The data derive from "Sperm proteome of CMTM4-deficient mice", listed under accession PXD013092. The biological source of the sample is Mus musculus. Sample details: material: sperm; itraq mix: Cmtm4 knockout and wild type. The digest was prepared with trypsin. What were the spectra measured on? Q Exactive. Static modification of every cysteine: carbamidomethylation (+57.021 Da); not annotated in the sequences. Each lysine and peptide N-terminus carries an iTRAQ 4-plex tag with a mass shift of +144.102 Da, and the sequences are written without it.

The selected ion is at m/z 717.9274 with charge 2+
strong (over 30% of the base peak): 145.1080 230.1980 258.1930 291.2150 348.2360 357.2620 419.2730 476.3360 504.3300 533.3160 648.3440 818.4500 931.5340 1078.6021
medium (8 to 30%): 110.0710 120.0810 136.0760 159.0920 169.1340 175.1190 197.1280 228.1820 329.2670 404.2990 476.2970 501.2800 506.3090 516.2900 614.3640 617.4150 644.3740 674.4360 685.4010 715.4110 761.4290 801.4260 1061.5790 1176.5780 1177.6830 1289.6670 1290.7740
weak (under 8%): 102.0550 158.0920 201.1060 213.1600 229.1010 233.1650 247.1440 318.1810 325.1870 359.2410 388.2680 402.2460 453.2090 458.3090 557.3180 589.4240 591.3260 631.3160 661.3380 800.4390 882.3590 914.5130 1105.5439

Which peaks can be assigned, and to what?
- 120.0810: imm. F
- 145.1080: tag ion
- 230.1980: a1
- 247.1440: int VF
- 258.1930: b1
- 291.2150: y1
- 318.1810: int FLG
- 329.2670: a2
- 348.2360: y2
- 357.2620: b2
- 402.2460: y3-NH3
- 419.2730: y3
- 476.3360: a3
- 504.3300: b3
- 516.2900: y4-NH3
- 533.3160: y4
- 589.4240: a4
- 617.4150: b4
- 631.3160: y5-NH3
- 648.3440: y5
- 674.4360: b5
- 761.4290: y6
- 800.4390: y7-H2O
- 801.4260: y7-NH3
- 818.4500: y7
- 914.5130: y8-NH3
- 931.5340: y8
- 1061.5790: y9-NH3
- 1078.6021: y9

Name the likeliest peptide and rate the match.
LVFLGLDNAGK
Probability: 99%

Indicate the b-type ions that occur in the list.
b1, b2, b3, b4 and b5.

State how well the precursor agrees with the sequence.
m/z (calc) = 717.9316; error = -5.8 ppm.

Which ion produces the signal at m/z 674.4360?
Ion b5 is the peak at m/z 674.4360: the first 5 residues (LVFLG), charge 1+.

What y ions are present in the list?
y1, y2, y3, y4, y5, y6, y7, y8 and y9.